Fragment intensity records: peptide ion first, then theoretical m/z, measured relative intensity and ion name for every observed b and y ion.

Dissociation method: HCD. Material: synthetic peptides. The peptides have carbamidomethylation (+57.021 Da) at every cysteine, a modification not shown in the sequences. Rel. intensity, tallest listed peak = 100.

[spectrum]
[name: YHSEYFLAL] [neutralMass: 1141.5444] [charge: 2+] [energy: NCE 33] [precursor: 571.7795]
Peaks
1011.457; 9 b8+
940.420; 33 b7+
827.336; 100 b6+
680.267; 40 b5+
517.204; 17 b4+
470.714; 1 b7++
414.172; 1 b6++
388.162; 8 b3+
316.223; 2 y3+
301.130; 25 b2+
203.139; 58 y2+
132.102; 57 y1+

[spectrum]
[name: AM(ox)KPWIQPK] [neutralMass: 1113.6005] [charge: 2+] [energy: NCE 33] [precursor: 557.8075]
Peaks
896.535; 21 y7+
871.449; 5 b7+
768.440; 100 y6+
743.391; 3 b6+
671.388; 8 y5+
630.307; 2 b5+
522.289; 6 y8++
485.308; 9 y4+
448.771; 21 y7++
384.724; 9 y6++
372.224; 9 y3+
347.175; 4 b3+
244.166; 54 y2+
219.080; 32 b2+
147.113; 9 y1+

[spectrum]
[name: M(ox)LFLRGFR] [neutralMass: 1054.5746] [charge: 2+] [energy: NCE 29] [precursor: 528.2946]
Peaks
881.470; 26 b7+
677.380; 10 b5+
521.279; 35 b4+
454.777; 13 y7++
408.195; 32 b3+
398.235; 13 y6++
379.209; 54 y3+
261.127; 35 b2+
175.119; 100 y1+

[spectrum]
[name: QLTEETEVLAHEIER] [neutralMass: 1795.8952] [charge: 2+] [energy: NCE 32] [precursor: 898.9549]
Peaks
1555.760; 60 y13+
1454.712; 37 y12+
1325.670; 34 y11+
1196.627; 66 y10+
1095.579; 50 y9+
966.537; 58 y8+
930.441; 5 b8+
867.468; 100 y7+
834.926; 8 y14++
831.373; 5 b7+
778.384; 27 y13++
754.384; 93 y6+
727.860; 5 y12++
683.347; 67 y5+
663.338; 8 y11++
601.283; 7 b5+
598.817; 10 y10++
546.288; 31 y4+
483.772; 3 y8++
472.240; 9 b4+
417.246; 23 y3+
343.198; 22 b3+
304.162; 10 y2+
242.150; 36 b2+
175.119; 33 y1+

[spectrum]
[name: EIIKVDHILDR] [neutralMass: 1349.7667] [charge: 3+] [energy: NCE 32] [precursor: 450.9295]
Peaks
995.563; 4 y8+
867.468; 40 y7+
835.467; 8 b7+
768.400; 35 y6+
698.408; 3 b6+
653.373; 37 y5+
611.369; 2 y10++
554.827; 32 y9++
516.314; 61 y4+
498.285; 76 y8++
434.238; 30 y7++
418.237; 4 b7++
403.230; 100 y3+
384.704; 15 y6++
327.190; 27 y5++
290.146; 15 y2+
258.661; 3 y4++
243.134; 14 b2+
175.119; 49 y1+

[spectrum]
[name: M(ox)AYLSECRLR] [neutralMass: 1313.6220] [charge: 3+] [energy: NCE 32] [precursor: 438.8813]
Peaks
820.409; 4 y6+
604.335; 3 y4+
584.301; 54 y9++
548.782; 100 y8++
467.250; 97 y7++
444.304; 1 y3+
410.708; 79 y6++
382.143; 5 b3+
367.192; 6 y5++
302.671; 56 y4++
288.203; 22 y2+
222.656; 1 y3++
219.080; 11 b2+
175.119; 46 y1+

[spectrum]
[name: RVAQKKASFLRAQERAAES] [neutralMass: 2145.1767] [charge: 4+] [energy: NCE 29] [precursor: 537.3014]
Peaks
782.416; 29 y14++
718.368; 100 y13++
682.849; 29 y12++
583.367; 43 b5+
521.946; 29 y14+++
391.753; 14 b7++
356.235; 43 b6++

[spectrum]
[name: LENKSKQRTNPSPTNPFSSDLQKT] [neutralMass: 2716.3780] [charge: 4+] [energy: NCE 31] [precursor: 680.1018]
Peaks
1115.048; 1 b20++
1022.515; 11 y9+
970.503; 1 b17++
925.463; 7 y8+
848.442; 100 b15++
791.421; 15 b14++
781.396; 2 b21+++
778.394; 38 y7+
740.897; 2 b13++
692.371; 25 b12++
691.362; 9 y6+
676.348; 4 b18+++
648.855; 2 b11++
604.330; 4 y5+
600.328; 4 b10++
598.315; 4 b16+++
572.304; 2 b5+
568.783; 1 y10++
565.964; 11 b15+++
527.950; 3 b14+++
511.761; 23 y9++
494.267; 2 b13+++
489.303; 4 y4+
485.272; 2 b4+
461.916; 5 b12+++
376.219; 2 y3+
357.177; 2 b3+
248.160; 9 y2+
243.134; 3 b2+
120.066; 4 y1+

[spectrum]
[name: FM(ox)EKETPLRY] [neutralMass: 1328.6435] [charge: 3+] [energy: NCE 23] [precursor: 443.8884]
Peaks
782.339; 15 b6+
778.409; 3 y6+
681.291; 8 b5+
649.367; 9 y5+
591.795; 43 y9++
574.792; 1 b9++
552.249; 3 b4+
548.319; 100 y4+
518.277; 20 y8++
453.756; 3 y7++
451.266; 12 y3+
440.199; 3 b7++
424.154; 4 b3+
391.673; 45 b6++
341.149; 8 b5++
338.182; 3 y2+
325.187; 8 y5++
295.111; 7 b2+
274.663; 50 y4++
182.081; 5 y1+

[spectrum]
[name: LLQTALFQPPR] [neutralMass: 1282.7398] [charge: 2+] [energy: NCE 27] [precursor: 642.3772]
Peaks
1170.663; 2 y10+
1057.579; 29 y9+
929.520; 68 y8+
915.530; 5 b8+
828.473; 42 y7+
787.471; 5 b7+
757.436; 71 y6+
644.352; 66 y5+
640.403; 10 b6+
585.835; 4 y10++
529.293; 18 y9++
527.319; 18 b5+
497.283; 32 y4+
456.282; 9 b4+
369.224; 100 y3+
355.234; 24 b3+
322.679; 1 y5++
272.172; 4 y2+
227.175; 25 b2+
175.119; 5 y1+

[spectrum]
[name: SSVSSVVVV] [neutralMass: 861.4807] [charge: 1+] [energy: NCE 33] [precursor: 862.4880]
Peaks
646.341; 11 b7+
547.272; 40 b6+
448.204; 22 b5+
361.172; 65 b4+
274.140; 100 b3+
217.155; 22 y2+
175.071; 16 b2+

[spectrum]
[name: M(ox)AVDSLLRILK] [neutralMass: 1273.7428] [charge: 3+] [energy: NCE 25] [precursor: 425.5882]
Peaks
957.609; 7 y8+
842.582; 5 y7+
642.466; 17 y5+
564.361; 50 y10++
529.382; 7 y4+
528.842; 85 y9++
508.284; 4 b9++
479.308; 100 y8++
451.742; 8 b8++
421.795; 48 y7++
378.279; 11 y6++
373.281; 4 y3+
321.737; 18 y5++
318.148; 10 b3+
260.197; 7 y2+
219.080; 17 b2+
147.113; 23 y1+

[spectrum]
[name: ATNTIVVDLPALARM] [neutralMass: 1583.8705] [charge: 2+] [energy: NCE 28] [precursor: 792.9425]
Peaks
1298.750; 4 y12+
1197.702; 15 y11+
1084.618; 100 y10+
985.550; 55 y9+
927.515; 2 b9+
886.482; 35 y8+
814.430; 4 b8+
771.455; 21 y7+
699.404; 3 b7+
658.370; 37 y6+
600.335; 10 b6+
501.267; 15 b5+
490.281; 2 y4+
388.183; 29 b4+
377.197; 4 y3+
306.159; 3 y2+
287.135; 4 b3+
173.092; 2 b2+
150.058; 2 y1+